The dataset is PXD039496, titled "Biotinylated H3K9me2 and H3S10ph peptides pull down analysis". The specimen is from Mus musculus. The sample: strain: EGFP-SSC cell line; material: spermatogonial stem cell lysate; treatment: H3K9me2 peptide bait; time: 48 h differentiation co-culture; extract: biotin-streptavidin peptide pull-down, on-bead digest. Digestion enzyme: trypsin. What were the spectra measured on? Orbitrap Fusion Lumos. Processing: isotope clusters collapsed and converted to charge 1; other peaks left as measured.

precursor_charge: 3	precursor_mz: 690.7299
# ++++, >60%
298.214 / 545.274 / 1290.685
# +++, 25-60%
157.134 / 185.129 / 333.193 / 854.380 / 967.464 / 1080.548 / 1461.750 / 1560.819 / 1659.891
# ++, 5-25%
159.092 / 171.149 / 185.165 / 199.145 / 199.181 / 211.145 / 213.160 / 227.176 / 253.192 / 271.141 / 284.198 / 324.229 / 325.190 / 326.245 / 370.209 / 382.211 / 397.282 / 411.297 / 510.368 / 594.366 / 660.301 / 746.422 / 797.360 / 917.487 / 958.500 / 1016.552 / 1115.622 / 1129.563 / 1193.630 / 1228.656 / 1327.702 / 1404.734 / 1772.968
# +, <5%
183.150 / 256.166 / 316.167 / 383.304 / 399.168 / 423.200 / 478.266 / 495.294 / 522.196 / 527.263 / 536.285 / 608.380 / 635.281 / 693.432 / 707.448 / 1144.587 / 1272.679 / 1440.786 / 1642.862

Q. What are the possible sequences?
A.
1. ALLIVVGNPLLLGHDPDWK: 0.99

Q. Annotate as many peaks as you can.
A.
m/z 157.134: a2
m/z 159.092: imm. W
m/z 171.149: internal VV-CO
m/z 183.150: internal PL-CO
m/z 185.129: b2
m/z 185.165: internal IV-CO
m/z 199.145: internal VV
m/z 199.181: internal LL-CO
m/z 211.145: internal PL
m/z 213.160: internal IV
m/z 227.176: internal LL
m/z 256.166: internal VVG
m/z 271.141: internal VGN
m/z 284.198: internal LLG
m/z 298.214: b3
m/z 316.167: y2-NH3
m/z 324.229: internal PLL
m/z 325.190: internal NPL
m/z 326.245: internal LIV
m/z 333.193: y2
m/z 370.209: internal VVGN
m/z 382.211: internal GNPL
m/z 383.304: a4
m/z 397.282: internal LLLG
m/z 399.168: internal PDW
m/z 411.297: b4
m/z 423.200: internal LGHD
m/z 510.368: b5
m/z 527.263: y4-H2O
m/z 545.274: y4
m/z 660.301: y5
m/z 797.360: y6
m/z 854.380: y7
m/z 967.464: y8
m/z 1080.548: y9
m/z 1193.630: y10
m/z 1272.679: y11-H2O
m/z 1290.685: y11
m/z 1404.734: y12
m/z 1461.750: y13
m/z 1560.819: y14
m/z 1642.862: y15-NH3
m/z 1659.891: y15
m/z 1772.968: y16